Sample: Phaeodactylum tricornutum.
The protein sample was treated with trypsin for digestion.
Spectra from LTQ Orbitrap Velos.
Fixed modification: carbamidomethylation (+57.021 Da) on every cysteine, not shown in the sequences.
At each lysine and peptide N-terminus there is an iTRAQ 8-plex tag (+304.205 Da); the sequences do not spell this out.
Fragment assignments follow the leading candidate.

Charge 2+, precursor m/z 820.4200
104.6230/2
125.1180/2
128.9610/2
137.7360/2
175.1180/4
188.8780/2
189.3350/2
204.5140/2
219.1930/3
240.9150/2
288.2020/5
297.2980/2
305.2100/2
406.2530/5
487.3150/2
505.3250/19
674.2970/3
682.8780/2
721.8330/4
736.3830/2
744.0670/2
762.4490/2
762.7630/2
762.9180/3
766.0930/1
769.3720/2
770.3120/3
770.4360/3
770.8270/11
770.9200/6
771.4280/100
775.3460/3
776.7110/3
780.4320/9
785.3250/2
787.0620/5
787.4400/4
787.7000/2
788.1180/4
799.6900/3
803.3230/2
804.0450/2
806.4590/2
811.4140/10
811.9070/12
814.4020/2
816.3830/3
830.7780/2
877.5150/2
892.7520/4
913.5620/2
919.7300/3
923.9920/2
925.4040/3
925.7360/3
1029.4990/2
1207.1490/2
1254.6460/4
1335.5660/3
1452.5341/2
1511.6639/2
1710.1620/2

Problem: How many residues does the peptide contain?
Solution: Peptide length = 12 residues.

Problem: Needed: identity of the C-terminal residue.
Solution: R, that is, arginine.

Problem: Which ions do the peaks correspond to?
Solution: 175.12: y1 +R; 288.20: y2 +L; 406.25: b1 +T; 505.33: b2 +V; 806.46: b5 +MVA; 877.52: b6 +A; 736.38: y7-H3PO4; 487.32: b2-H2O; 1254.65: b10-H3PO4; 771.43: prec-H3PO4(2+); 811.41: prec-H2O(2+); 811.91: prec-NH3(2+); 305.21: tag ion

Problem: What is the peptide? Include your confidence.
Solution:
  TVMVAAHGNS[Phospho]LR | near certain, 99%

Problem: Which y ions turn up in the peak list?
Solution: y1 and y2.